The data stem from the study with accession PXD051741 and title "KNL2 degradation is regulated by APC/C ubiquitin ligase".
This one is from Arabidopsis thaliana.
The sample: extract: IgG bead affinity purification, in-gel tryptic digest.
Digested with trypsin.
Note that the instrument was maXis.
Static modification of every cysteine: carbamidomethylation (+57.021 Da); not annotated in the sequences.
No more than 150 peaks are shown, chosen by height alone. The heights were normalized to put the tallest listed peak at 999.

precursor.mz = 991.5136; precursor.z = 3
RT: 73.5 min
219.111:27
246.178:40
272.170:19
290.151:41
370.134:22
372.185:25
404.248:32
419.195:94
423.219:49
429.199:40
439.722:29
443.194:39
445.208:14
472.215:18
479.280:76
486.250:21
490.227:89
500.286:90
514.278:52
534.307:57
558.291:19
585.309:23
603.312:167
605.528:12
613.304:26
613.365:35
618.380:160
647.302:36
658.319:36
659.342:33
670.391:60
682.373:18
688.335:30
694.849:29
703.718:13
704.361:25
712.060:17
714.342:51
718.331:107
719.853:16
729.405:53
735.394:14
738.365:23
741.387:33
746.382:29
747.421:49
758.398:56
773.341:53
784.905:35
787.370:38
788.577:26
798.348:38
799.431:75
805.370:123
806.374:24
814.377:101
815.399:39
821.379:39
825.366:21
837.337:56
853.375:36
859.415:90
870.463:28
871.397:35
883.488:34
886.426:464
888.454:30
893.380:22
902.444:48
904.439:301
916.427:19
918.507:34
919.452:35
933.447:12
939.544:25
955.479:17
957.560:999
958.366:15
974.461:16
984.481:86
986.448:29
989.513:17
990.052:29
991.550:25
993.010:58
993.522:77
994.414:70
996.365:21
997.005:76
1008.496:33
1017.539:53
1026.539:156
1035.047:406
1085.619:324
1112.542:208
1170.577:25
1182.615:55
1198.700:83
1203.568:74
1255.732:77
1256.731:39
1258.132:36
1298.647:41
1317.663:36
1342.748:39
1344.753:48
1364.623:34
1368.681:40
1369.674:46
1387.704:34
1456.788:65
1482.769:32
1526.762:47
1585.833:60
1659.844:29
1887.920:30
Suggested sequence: AFAEALDSVPMALAENSGLQPIETLSAVK
Probability correct: 0.99
Not ruled out: -
Mods: none; Error: -0.8 ppm; Explained intensity: 61%; Cleavages seen: 20 of 28; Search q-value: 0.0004; Order taken from the database: A1-F2, P10-A12, L13-A14, P21-I22, T24-L25, S26-A27, V28-K29
Ions assigned:
219.111: b(2)
246.178: y(2)
290.151: b(3)
372.185: int NSGL
404.248: y(4)
419.195: b(4)
429.199: int EALD
472.215: b(5)-H2O
479.280: y(9) 2+
490.227: b(5)
534.307: y(10)-H2O 2+
585.309: b(6)-H2O
603.312: b(6)
613.304: int PMALAE
618.380: y(6)
718.331: b(7)
729.405: y(7)-H2O
747.421: y(7)
784.905: y(15)-NH3 2+
787.370: b(8)-H2O
805.370: b(8)
806.374: b(8) iso1
886.426: b(9)-H2O
904.439: b(9)
939.544: y(9)-H2O
957.560: y(9)
1026.539: y(20)-NH3 2+
1035.047: y(20) 2+
1085.619: y(10)
1198.700: y(11)
1203.568: b(12)
1255.732: y(12)
1256.731: y(12) iso1
1298.647: b(13)-H2O
1342.748: y(13)
1368.681: y(27)-H2O 2+
1369.674: b(14)-H2O
1387.704: b(14)
1456.788: y(14)
1585.833: y(15)
1887.920: b(19)